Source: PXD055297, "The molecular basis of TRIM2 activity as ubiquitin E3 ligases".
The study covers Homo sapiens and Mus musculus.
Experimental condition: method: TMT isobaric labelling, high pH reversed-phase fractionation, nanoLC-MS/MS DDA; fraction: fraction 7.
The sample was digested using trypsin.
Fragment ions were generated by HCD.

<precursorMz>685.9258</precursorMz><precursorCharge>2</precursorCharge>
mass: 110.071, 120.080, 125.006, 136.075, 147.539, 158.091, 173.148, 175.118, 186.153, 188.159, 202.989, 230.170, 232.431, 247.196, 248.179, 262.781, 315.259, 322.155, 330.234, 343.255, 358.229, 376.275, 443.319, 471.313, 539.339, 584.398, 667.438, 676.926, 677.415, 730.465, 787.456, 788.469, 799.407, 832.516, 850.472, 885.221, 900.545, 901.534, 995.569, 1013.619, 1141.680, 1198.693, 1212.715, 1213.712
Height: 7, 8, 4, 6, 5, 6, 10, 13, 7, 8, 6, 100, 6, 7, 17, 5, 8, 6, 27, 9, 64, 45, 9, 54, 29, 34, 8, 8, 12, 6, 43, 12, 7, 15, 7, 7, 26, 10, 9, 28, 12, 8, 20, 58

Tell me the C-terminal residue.
That is lysine (K).

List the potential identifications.
1) (+229.16)-QLLTFYK(+229.16)	95%

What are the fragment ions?
120.080 -> Imm-F, 136.075 -> Imm-Y, 230.170 -> whole tag, 330.234 -> a1, 358.229 -> b1, 376.275 -> y1, 443.319 -> a2, 471.313 -> b2, 539.339 -> y2, 584.398 -> b3, 667.438 -> b4-18, 676.926 -> prec-18^2, 677.415 -> prec-17^2, 787.456 -> y4, 832.516 -> b5, 900.545 -> y5, 995.569 -> b6, 1013.619 -> y6

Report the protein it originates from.
Nischarin (NISCH, Q9Y2I1, Homo sapiens), residues 837 to 843; number of other genes with the same peptide: 1.

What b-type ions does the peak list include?
b1, b2, b3, b5 and b6.